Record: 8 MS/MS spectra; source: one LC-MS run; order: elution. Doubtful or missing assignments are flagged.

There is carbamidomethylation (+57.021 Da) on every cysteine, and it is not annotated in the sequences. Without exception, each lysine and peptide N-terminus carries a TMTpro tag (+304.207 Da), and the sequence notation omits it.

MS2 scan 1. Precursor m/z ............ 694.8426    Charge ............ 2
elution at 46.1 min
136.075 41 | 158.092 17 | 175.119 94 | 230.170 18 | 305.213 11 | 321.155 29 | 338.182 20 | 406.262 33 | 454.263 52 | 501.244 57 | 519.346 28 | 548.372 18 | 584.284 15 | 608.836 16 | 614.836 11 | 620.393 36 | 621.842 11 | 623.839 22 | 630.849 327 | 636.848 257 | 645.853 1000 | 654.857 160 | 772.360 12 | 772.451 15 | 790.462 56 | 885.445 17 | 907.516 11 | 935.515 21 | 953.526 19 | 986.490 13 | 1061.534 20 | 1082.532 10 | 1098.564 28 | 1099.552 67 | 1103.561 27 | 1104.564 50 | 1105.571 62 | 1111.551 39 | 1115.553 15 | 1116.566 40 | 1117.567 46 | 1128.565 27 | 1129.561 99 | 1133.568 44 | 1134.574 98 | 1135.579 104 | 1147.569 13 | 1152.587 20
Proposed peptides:
1. TITST(ph)YYR	leaning
2. TITS(ph)TYYR	doubtful
Same sequence; the site is what is uncertain.
Marked peaks (best match): immonium Y 136.075; y1-NH3+ 158.092; y1+ 175.119; tag ion 305.213; y2-NH3+ 321.155; y2+ 338.182; b1+ 406.262; y3+ 501.244; b2+ 519.346; y4-H3PO4+ 584.284; b3+ 620.393; parent-H3PO4++ 645.853; y6-H3PO4+ 772.360; b5-H3PO4+ 790.462; y7-H3PO4+ 885.445; b6-H3PO4+ 953.526

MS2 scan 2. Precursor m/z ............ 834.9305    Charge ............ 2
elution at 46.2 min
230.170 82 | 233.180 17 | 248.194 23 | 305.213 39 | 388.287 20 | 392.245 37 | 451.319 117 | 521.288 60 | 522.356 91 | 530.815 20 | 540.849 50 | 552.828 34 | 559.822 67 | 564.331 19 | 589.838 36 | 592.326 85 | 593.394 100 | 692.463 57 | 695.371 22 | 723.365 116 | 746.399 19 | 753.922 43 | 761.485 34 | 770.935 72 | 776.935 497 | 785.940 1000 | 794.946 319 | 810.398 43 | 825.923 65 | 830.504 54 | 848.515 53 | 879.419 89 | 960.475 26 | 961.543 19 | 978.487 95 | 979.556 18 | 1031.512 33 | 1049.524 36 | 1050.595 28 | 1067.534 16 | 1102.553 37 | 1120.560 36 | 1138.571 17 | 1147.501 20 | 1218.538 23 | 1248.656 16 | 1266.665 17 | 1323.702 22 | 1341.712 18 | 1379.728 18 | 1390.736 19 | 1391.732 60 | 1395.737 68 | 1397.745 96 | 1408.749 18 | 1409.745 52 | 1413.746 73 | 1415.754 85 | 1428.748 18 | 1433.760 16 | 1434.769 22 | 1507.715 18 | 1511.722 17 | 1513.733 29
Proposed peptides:
1. SEAMSS(ph)VAAK	confident
Marked peaks: tag ion 305.213; b1+ 392.245; y1+ 451.319; b2+ 521.288; y2+ 522.356; a3+ 564.331; b3+ 592.326; y3+ 593.394; y4+ 692.463; a4+ 695.371; b4+ 723.365; y5-H3PO4+ 761.485; parent-H3PO4++ 785.940; b5+ 810.398; parent-H2O++ 825.923; y6-H3PO4+ 848.515; b6-H3PO4+ 879.419; b7-H3PO4+ 978.487; y7-H3PO4+ 979.556; b8-H3PO4+ 1049.524; y8-H3PO4+ 1050.595; b9-H3PO4+ 1120.560; b8+ 1147.501; b9+ 1218.538

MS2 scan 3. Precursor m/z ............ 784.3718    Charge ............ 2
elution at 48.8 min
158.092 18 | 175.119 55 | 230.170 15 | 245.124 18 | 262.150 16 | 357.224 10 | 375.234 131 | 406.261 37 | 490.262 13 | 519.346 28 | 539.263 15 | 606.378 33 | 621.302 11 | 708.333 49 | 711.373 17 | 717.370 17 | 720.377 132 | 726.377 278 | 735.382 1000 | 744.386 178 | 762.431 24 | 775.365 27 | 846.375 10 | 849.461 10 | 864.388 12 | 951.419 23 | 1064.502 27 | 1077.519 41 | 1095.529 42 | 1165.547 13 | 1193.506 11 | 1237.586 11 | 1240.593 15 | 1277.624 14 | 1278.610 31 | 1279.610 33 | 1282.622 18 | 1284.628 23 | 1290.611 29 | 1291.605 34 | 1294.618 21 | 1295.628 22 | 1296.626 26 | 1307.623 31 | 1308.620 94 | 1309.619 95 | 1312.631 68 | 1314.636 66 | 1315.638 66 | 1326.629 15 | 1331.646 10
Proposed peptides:
1. TLSSS(ph)SMDLSR	tentative
2. TLSS(ph)SSMDLSR	tentative
Same sequence; the site is what is uncertain.
Marked peaks (best match): y1-NH3+ 158.092; y1+ 175.119; y2-NH3+ 245.124; y2+ 262.150; y3-H2O+ 357.224; y3+ 375.234; b1+ 406.261; y4+ 490.262; b2+ 519.346; b3+ 606.378; y5+ 621.302; y6+ 708.333; parent-H3PO4++ 735.382; b5-H3PO4+ 762.431; parent-H2O++ 775.365; b6-H3PO4+ 849.461; y8-H3PO4+ 864.388; y9-H3PO4+ 951.419; y10-H3PO4+ 1064.502; b8-H3PO4+ 1095.529; b8+ 1193.506

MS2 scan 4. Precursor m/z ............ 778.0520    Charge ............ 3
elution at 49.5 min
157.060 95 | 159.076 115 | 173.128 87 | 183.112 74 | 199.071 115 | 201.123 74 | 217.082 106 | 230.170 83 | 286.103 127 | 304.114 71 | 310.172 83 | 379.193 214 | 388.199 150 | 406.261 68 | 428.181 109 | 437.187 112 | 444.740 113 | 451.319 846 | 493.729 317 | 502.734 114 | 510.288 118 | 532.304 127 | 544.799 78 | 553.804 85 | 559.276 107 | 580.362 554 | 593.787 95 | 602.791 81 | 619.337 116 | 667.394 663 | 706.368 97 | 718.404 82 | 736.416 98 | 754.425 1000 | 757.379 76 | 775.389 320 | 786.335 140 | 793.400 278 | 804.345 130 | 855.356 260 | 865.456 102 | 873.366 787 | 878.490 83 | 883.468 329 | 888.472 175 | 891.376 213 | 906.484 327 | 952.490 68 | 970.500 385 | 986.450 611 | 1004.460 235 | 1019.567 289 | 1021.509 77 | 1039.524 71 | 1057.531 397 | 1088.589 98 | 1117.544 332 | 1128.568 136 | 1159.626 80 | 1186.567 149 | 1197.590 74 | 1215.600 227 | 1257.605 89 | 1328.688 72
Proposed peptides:
1. TGS(ph)SSSILSASSESSEK	fairly confident
Marked peaks: internal SA 159.076; internal SI-CO 173.128; internal SI-H2O 183.112; internal SE-H2O 199.071; internal SI 201.123; internal SE 217.082; internal SSE-H2O 286.103; internal SSE 304.114; b1+ 406.261; y1+ 451.319; b3-H3PO4+ 532.304; y2+ 580.362; b4-H3PO4+ 619.337; y3+ 667.394; b5-H3PO4+ 706.368; y4-H2O+ 736.416; y4+ 754.425; b5-H2O+ 786.335; b6-H3PO4+ 793.400; b5+ 804.345; y5-H2O+ 865.456; b6-H2O+ 873.366; y5+ 883.468; b6+ 891.376; b7-H3PO4+ 906.484; y6-H2O+ 952.490; y6+ 970.500; b7-H2O+ 986.450; b7+ 1004.460; b8-H3PO4+ 1019.567; y7-H2O+ 1039.524; y7+ 1057.531; b8+ 1117.544; y8+ 1128.568; b9-H2O+ 1186.567; y9-H2O+ 1197.590; y9+ 1215.600; b10-H2O+ 1257.605; y10+ 1328.688

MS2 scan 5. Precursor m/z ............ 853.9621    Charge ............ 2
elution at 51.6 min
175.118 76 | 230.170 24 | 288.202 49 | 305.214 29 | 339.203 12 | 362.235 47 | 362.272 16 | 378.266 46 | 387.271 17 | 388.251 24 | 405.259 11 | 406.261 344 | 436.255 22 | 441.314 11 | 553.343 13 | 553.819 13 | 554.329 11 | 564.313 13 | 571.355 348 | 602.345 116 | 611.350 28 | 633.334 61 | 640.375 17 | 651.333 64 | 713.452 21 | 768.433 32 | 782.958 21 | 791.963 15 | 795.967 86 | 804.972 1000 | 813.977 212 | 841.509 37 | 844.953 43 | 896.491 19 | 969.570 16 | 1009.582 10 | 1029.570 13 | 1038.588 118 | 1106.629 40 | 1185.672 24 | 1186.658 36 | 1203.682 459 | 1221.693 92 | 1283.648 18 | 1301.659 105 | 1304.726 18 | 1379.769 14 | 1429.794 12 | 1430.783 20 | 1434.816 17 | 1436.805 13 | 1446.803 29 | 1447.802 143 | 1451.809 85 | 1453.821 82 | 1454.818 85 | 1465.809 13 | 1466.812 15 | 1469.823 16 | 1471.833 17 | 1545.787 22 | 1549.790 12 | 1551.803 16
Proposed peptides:
1. TPPLQQS(ph)PSVIR	confident
Marked peaks: y1+ 175.118; y2+ 288.202; tag ion 305.214; internal PLQ 339.203; a1+ 378.266; y3+ 387.271; b1+ 406.261; internal PPLQ 436.255; y5-H2O+ 553.343; y10-H3PO4++ 553.819; y5-NH3+ 554.329; internal PPLQQ 564.313; y5+ 571.355; y11-H3PO4++ 602.345; y6-H3PO4+ 640.375; y11++ 651.333; b4+ 713.452; y7-H3PO4+ 768.433; parent-H3PO4++ 804.972; b5+ 841.509; parent-H2O++ 844.953; y8-H3PO4+ 896.491; b6+ 969.570; y9-H3PO4+ 1009.582; b7-H3PO4+ 1038.588; y10-H3PO4+ 1106.629; y11-H3PO4+ 1203.682; y11-H2O+ 1283.648; y11+ 1301.659; b11-H3PO4+ 1434.816

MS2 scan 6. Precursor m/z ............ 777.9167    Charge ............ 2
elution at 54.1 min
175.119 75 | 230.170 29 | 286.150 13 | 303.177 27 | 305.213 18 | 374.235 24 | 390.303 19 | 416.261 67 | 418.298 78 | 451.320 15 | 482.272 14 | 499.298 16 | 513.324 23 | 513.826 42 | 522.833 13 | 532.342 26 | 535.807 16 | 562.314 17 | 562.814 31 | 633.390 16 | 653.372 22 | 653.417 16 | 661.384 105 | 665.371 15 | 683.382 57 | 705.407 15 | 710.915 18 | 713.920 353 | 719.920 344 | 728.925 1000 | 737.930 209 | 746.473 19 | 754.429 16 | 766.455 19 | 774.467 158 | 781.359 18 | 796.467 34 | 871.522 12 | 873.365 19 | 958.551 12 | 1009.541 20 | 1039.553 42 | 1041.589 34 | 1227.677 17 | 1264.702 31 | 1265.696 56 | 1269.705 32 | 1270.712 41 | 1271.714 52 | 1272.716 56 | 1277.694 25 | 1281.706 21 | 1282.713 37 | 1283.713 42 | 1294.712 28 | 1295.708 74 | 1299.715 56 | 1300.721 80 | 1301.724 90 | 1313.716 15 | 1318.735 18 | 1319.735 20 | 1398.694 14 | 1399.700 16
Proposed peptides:
1. LNELPST(ph)LQR	confident
Marked peaks: y1+ 175.119; y2-NH3+ 286.150; y2+ 303.177; tag ion 305.213; a1+ 390.303; y3+ 416.261; b1+ 418.298; y4-H3PO4+ 499.298; b2+ 532.342; a3+ 633.390; b3+ 661.384; y6-H3PO4+ 683.382; parent-H3PO4++ 728.925; a4+ 746.473; b4+ 774.467; y6+ 781.359; y7-H3PO4+ 796.467; b5+ 871.522; b6+ 958.551; y9-H3PO4+ 1039.553; b7-H3PO4+ 1041.589

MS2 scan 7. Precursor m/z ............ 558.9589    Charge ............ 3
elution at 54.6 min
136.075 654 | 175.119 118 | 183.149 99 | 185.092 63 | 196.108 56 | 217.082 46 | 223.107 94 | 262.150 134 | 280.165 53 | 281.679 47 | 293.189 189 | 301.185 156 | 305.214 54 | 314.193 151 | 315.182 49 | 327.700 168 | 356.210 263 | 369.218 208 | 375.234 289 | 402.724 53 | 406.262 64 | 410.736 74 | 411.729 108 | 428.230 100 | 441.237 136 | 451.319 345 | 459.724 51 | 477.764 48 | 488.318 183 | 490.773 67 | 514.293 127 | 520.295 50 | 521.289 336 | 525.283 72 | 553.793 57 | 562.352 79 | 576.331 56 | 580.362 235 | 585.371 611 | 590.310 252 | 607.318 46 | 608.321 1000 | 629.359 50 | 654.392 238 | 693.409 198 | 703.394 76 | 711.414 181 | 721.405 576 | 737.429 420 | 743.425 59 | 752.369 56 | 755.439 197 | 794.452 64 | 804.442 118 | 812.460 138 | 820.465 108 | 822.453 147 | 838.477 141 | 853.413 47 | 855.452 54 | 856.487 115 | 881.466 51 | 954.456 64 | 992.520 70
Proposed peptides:
1. TDSLTTS(ph)PILSR	confident
Marked peaks: y1+ 175.119; y2+ 262.150; y5++ 293.189; tag ion 305.214; y6-H3PO4++ 327.700; y3+ 375.234; b1+ 406.262; y4+ 488.318; b2+ 521.289; y5+ 585.371; b3-H2O+ 590.310; b3+ 608.321; y6-H3PO4+ 654.392; a4+ 693.409; b4-H2O+ 703.394; b4+ 721.405; y6+ 752.369; y7-H3PO4+ 755.439; a5+ 794.452; b5-H2O+ 804.442; b5+ 822.453; y7+ 853.413; y8-H3PO4+ 856.487; y8+ 954.456; b7-H3PO4+ 992.520

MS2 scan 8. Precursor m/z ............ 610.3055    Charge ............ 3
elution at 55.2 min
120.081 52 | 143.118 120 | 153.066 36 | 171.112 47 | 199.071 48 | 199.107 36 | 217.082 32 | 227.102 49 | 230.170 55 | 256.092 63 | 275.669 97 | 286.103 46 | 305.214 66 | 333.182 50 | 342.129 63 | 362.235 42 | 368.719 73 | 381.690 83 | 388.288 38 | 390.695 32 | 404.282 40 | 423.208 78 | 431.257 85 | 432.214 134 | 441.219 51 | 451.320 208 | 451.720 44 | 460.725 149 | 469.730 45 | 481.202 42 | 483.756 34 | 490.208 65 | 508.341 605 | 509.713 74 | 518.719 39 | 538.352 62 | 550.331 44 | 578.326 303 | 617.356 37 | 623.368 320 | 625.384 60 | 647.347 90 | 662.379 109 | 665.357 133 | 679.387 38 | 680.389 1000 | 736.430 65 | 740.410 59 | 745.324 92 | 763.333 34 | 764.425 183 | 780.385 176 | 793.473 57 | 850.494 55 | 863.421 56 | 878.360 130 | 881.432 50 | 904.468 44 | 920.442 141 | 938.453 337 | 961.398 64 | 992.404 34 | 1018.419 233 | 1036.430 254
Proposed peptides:
1. GS(ph)FSDTGLGDGK	confident
Marked peaks: immonium F 120.081; internal GL-CO 143.118; internal GL 171.112; internal DT-H2O 199.071; internal DT 217.082; tag ion 305.214; b1+ 362.235; b2-H3PO4+ 431.257; y1+ 451.320; y2+ 508.341; b3-H3PO4+ 578.326; y3+ 623.368; y4-H2O+ 662.379; b4-H3PO4+ 665.357; y4+ 680.389; b4-H2O+ 745.324; b4+ 763.333; b5-H3PO4+ 780.385; y5+ 793.473; y6+ 850.494; b5+ 878.360; b6-H3PO4+ 881.432; b7-H3PO4+ 938.453; b6-H2O+ 961.398; b7-H2O+ 1018.419; b7+ 1036.430

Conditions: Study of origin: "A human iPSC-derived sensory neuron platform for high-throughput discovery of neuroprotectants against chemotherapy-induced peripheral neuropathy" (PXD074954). Organism of origin: Homo sapiens. The sample: run type: fraction series; extract: Fe-NTA phosphopeptide enrichment; fraction: 6. The proteins were cleaved with trypsin. MS/MS on Orbitrap Ascend, fragmentation by HCD.